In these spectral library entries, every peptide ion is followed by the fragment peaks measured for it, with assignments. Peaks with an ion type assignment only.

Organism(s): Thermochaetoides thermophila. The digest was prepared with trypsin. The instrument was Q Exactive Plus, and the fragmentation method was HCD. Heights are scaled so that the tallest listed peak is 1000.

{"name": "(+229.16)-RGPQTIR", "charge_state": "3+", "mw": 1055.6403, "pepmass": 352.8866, "mz_array": [671.382, 651.374, 614.362, 540.344, 517.307, 500.281, 499.297, 426.265, 389.249, 385.227, 376.222, 334.705, 299.171, 288.202, 271.176, 270.676, 230.170, 226.118, 222.149, 215.139, 193.639, 187.144, 175.118, 158.092, 155.081, 112.087], "intensity_array": [194, 42, 127, 174, 187, 565, 58, 1000, 403, 140, 100, 134, 45, 120, 102, 53, 220, 36, 49, 54, 146, 91, 621, 124, 37, 114], "ann": ["y(6)", "b(4)-NH3", "y(5)", "b(3)", "y(4)", "y(4)-NH3", "y(4)-H2O", "b(2)-NH3", "y(3)", "b(5)++", "b(5)-H2O++", "b(4)++", "y(5)-NH3++", "y(2)", "y(2)-NH3", "b(3)++", "tag ion", "internal PQ", "b(2)++", "internal TI", "b(1)++", "internal TI-CO", "y(1)", "y(1)-NH3", "internal GP", "imm(R-NH3)"]}
ID confidence: 99%

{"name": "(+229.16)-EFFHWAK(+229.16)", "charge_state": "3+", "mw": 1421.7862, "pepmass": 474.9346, "mz_array": [790.407, 770.450, 762.412, 653.348, 633.391, 625.354, 616.368, 615.380, 524.263, 506.280, 488.745, 478.285, 447.312, 395.707, 385.728, 376.275, 359.212, 331.217, 324.145, 308.686, 296.150, 285.133, 230.170, 159.091, 120.080, 110.071], "intensity_array": [247, 31, 136, 1000, 584, 283, 20, 12, 21, 549, 26, 92, 871, 94, 39, 344, 167, 33, 21, 71, 29, 12, 139, 402, 158, 789], "ann": ["b(4)", "y(4)", "a(4)", "b(3)", "y(3)", "a(3)", "y(3)-NH3", "y(3)-H2O", "b(6)++", "b(2)", "b(5)++", "a(2)", "y(2)", "b(4)++", "y(4)++", "y(1)", "b(1)", "a(1)", "internal HW", "y(3)-NH3++", "internal HW-CO", "internal FH", "tag ion", "imm(W)", "imm(F)", "imm(H)"]}
ID confidence: 99%